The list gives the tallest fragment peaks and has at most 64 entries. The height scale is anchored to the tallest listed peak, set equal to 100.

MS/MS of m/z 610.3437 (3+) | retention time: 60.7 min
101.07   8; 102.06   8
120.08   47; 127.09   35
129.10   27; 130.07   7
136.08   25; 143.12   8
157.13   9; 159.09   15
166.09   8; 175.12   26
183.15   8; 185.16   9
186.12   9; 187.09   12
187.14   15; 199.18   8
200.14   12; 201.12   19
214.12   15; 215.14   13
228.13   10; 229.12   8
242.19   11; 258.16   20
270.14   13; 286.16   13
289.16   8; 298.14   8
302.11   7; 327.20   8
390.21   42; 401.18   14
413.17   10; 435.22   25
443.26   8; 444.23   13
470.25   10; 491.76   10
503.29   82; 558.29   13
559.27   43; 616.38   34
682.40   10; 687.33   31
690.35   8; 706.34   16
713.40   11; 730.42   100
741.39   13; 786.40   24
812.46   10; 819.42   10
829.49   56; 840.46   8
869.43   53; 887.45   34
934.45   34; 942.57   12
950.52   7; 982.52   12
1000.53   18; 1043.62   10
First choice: TK[+57.0215]GVDEVTIVNILTNR
Confidence: 0.50
Not ruled out: [+57.0215]-TKGVDEVTIVNILTNR [0.20]
Interpreted peaks for the first candidate: 102.06 -> E immonium | 175.12 -> y1 | 186.12 -> int VN-CO | 187.14 -> int TI-CO | 200.14 -> int NI-CO | 201.12 -> int VT | 214.12 -> int VN | 215.14 -> int TI | 228.13 -> int NI | 229.12 -> int EV | 270.14 -> b2-NH3 | 289.16 -> y2 | 327.20 -> int IVN | 390.21 -> y3 | 435.22 -> b8-H2O²⁺ | 443.26 -> b4 | 444.23 -> b8²⁺ | 491.76 -> b9-H2O²⁺ | 503.29 -> y4 | 558.29 -> b5 | 616.38 -> y5 | 687.33 -> b6 | 713.40 -> y6-NH3 | 730.42 -> y6 | 786.40 -> b7 | 812.46 -> y7-NH3 | 829.49 -> y7 | 869.43 -> b8-H2O | 887.45 -> b8 | 942.57 -> y8 | 982.52 -> b9-H2O | 1000.53 -> b9 | 1043.62 -> y9

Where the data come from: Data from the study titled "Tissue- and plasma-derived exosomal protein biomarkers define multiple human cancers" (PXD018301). Species listed for the study: Homo sapiens and Mus musculus. Proteins were proteolysed with trypsin. Fragmentation method: HCD.